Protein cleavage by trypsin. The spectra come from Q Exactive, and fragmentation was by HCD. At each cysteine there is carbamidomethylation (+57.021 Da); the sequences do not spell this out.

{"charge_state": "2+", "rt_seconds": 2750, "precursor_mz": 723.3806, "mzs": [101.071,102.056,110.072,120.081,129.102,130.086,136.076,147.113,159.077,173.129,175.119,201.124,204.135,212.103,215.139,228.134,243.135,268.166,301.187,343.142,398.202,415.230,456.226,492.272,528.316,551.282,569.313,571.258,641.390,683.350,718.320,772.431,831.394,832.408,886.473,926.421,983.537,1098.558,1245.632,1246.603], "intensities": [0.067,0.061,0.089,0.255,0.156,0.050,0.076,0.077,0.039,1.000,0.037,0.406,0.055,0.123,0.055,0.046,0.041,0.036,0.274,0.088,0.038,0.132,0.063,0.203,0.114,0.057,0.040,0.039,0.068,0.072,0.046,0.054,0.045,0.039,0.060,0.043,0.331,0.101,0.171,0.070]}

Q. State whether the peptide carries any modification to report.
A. None.

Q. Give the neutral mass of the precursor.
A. The m/z less the proton mass (1.00728), all multiplied by 2, is 1444.747 Da.

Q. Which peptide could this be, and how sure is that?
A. TVFDPNMILNPGK
Certainty: 99%

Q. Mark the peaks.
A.
y1	147.113
y2	204.135
y3	301.187
y4	415.230
y5	528.316
y7	772.431
y9	983.537
y9 2+	492.272
y10	1098.558
y11	1245.632
b2	201.124
y1-H2O	129.102
y1-NH3	130.086
y4-NH3	398.202
a2	173.129
int. PN	212.103
int. LN	228.134
int. PNM	343.142
int. PNMI	456.226
int. PNMIL	569.313
int. PNMILN	683.350
Imm-F	120.081

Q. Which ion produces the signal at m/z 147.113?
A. The annotation at m/z 147.113 is y1, which stands for the last residue (K), charge 1+.

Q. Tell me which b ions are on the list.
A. b2.

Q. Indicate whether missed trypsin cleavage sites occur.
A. None present.